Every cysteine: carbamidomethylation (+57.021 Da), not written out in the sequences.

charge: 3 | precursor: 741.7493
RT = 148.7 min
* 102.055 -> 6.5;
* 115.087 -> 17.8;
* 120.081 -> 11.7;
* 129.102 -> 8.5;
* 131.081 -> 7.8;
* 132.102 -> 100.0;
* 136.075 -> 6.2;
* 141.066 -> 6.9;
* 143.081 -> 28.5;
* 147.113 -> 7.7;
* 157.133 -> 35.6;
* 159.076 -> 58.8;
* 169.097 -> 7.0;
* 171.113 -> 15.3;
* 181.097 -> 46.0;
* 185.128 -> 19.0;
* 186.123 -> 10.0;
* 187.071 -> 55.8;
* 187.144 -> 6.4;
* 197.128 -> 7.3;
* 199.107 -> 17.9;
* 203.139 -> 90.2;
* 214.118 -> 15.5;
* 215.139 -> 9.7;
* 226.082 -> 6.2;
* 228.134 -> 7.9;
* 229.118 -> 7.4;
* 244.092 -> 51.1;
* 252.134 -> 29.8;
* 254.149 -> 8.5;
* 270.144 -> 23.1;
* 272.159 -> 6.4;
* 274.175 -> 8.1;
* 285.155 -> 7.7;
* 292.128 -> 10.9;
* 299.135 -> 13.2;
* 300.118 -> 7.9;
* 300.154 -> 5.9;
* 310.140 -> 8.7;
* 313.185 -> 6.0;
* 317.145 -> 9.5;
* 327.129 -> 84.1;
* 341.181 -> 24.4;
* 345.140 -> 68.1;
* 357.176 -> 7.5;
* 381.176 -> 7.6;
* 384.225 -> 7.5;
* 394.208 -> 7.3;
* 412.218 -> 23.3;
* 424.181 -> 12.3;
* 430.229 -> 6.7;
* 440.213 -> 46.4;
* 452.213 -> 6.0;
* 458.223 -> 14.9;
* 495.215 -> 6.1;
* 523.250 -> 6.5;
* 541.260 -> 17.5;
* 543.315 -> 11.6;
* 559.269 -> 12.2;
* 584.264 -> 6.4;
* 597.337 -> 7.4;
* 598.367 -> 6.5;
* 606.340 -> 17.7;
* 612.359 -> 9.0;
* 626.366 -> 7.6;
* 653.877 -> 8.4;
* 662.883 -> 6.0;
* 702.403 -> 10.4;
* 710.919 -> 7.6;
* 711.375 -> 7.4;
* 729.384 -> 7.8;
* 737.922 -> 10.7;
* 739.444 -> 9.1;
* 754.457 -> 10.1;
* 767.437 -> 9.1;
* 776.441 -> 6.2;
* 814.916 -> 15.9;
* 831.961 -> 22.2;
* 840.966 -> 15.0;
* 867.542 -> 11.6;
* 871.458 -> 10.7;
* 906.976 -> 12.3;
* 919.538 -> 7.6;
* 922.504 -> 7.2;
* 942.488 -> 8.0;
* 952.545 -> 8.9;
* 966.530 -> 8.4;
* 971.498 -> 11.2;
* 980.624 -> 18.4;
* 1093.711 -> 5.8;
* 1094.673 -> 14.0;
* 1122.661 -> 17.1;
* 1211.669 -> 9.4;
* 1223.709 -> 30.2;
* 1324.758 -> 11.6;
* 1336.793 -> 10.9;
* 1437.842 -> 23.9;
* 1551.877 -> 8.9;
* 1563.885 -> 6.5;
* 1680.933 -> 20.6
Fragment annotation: 132.102: y1 | 203.139: y2 | 274.175: y3 | 543.315: y6 | 187.071: b2 | 244.092: b3 | 345.140: b4 | 458.223: b5 | 559.269: b6 | 729.384: b8 | 942.488: b10 | 1211.669: b12 | 606.340: b12++ | 1324.758: b13 | 662.883: b13++ | 1437.842: b14 | 1551.877: b15 | 776.441: b15++ | 1680.933: b16 | 840.966: b16++ | 185.128: y2-H2O | 226.082: b3-H2O | 327.129: b4-H2O | 440.213: b5-H2O | 541.260: b6-H2O | 597.337: b12-H2O++ | 653.877: b13-H2O++ | 767.437: b15-H2O++ | 831.961: b16-H2O++ | 966.530: b19-H2O++ | 159.076: a2 | 317.145: a4 | 430.229: a5 | 115.087: int AA-CO | 143.081: int AA | 171.113: int GL | 181.097: int PT-H2O | 186.123: int NV-CO | 187.144: int TI-CO | 197.128: int TI-H2O | 199.107: int PT | 214.118: int NV | 215.139: int TI | 228.134: int LN | 252.134: int PTA-H2O | 254.149: int GTI-H2O | 270.144: int PTA | 272.159: int GTI | 285.155: int GLN | 341.181: int PTAA | 357.176: int INE | 384.225: int GLNV | 412.218: int PTAAA | 102.055: immonium E
Best match: DAGTITGLNVLRIINEPTAAAI - almost certain
Modifications: none; Intensity explained: 71%; Bonds covered: 15 of 21; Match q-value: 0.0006; Source protein: Heat shock-related 70 kDa protein 2 (HSPA2, P54652); Termini: one end was not made by the enzyme; Order taken from the database: D1-A2, G7-L8, N9-V10, L11-R12, P17-A19

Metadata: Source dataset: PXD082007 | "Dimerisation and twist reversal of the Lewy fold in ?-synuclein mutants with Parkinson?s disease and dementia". The sample analysed here came from Homo sapiens. Experimental condition: material: brain; extract: sarkosyl-insoluble fraction; method: label-free LC-MS/MS, Q Exactive Plus. Proteolysis: trypsin. Dissociation method: HCD.